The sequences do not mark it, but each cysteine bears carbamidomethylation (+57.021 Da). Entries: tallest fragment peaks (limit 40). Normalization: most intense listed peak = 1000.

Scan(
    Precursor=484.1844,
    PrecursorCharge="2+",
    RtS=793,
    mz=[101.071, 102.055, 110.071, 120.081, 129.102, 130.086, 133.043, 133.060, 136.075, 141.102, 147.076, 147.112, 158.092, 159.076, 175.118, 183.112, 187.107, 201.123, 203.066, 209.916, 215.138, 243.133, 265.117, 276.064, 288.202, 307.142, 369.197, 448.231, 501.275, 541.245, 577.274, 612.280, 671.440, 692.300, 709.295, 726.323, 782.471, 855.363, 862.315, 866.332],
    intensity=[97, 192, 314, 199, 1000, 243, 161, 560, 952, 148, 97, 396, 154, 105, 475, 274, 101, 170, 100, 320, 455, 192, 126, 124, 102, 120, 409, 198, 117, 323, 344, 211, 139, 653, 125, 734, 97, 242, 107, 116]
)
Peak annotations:
  102.06 imm(E)
  133.04 imm(C(cam))
  158.09 y1-NH3+
  175.12 y1+
  276.06 b2+
  288.20 y2+
  448.23 y3+
  577.27 y4+
  692.30 y5+
ID: DCDECIR (confidence 98%)
Modifications: only the fixed ones
Formula: C35H58N12O16S2
Intensity explained: 22%
Backbone bonds with an ion: 5 of 6
From protein: Stress-induced-phosphoprotein 1 (LOC116296946, A0A6P8I070)
Protein positions: 426-432
Neutral mass: 966.354 Da
Stretches of unproven order: D1-C2

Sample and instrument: Biological source: Actinia fragacea. Experimental condition: extract: SDT buffer protein extract, trypsin digest. For digestion, trypsin was used. Note that the instrument was Q Exactive HF.